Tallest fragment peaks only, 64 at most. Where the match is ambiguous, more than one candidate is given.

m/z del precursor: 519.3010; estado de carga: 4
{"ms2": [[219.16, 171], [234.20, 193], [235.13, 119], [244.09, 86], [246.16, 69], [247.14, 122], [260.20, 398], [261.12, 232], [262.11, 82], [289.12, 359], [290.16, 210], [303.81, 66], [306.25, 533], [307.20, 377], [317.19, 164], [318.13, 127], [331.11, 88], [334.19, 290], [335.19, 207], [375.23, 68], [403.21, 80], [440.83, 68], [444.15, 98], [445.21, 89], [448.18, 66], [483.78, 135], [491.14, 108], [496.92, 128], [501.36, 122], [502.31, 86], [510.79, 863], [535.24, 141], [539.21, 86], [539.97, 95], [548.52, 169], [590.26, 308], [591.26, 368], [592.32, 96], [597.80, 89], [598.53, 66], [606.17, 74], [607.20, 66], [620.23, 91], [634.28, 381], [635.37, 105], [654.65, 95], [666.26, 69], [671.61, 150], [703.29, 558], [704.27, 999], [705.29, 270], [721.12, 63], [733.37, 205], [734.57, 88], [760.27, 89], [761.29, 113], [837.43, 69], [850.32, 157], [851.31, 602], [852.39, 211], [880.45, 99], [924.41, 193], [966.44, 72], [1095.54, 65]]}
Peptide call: IPRPAVVFVENGEAHLVVK (confidence 99%)
Modifications: none
Chemical formula: C96H156N26O25
Protein match: Diaminopimelate decarboxylase (lysA, P23630)
Taxon: Bacillus subtilis
Precursor neutral mass: 2073.175 Da
Order not shown by the fragments: I1-A5, N11-E13, A14-V17, V18-K19
Marked peaks:
y2 246.16
b8++ 440.83
y12+++ 448.18
y9++ 483.78
b5 535.24
y10++ 548.52
y11++ 597.80
b6 634.28
b6 13C 635.37
y6 666.26
y12++ 671.61
y13++ 721.12
b7 733.37
b7 13C 734.57
b8 880.45
y9 966.44
y10 1095.54

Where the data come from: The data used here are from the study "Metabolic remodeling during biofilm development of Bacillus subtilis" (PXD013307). Sample origin: Bacillus subtilis subsp. subtilis NCIB 3610 = ATCC 6051 = DSM 10. Sample details: strain: NCIB 3610; material: pellicle biofilm cells; time: 32 h. The proteins were cleaved with trypsin. How were the ions fragmented? By HCD. Fragment masses are of low resolution, good to about 0.5 m/z.